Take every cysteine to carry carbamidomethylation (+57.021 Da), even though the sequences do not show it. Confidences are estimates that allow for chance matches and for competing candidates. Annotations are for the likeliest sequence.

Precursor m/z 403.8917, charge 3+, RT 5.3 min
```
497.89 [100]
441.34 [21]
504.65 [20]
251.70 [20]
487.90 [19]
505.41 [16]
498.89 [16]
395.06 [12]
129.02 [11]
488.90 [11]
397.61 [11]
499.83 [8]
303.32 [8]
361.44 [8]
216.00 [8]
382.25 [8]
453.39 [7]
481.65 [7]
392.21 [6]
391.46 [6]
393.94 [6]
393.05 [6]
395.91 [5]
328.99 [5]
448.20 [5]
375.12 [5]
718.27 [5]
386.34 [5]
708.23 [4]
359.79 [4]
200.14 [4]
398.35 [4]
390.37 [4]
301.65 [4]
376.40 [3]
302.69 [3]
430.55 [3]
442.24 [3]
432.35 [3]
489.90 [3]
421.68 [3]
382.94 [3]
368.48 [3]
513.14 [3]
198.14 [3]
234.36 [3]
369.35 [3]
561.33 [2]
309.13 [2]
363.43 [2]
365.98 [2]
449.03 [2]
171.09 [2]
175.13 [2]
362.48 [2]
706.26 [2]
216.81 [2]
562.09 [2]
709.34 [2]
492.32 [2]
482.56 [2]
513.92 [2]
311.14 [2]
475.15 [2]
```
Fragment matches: 175.13 = y1 | 251.70 = y4^2 | 303.32 = y2 | 328.99 = b3 | 441.34 = y7^2 | 497.89 = y8^2 | 708.23 = b6 | 709.34 = b6+i | 718.27 = y6
Match: SKLYTDAQKR [99%]
Formula: C52H88N16O17
Precursor error: +1.6 ppm
Stretches of unproven order: S1-K2, T5-D6, A7-Q8

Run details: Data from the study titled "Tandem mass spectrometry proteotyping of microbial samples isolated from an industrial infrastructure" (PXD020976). Digestion was done with trypsin. Run on LTQ Orbitrap. Fragment masses are of low resolution, good to about 0.5 m/z.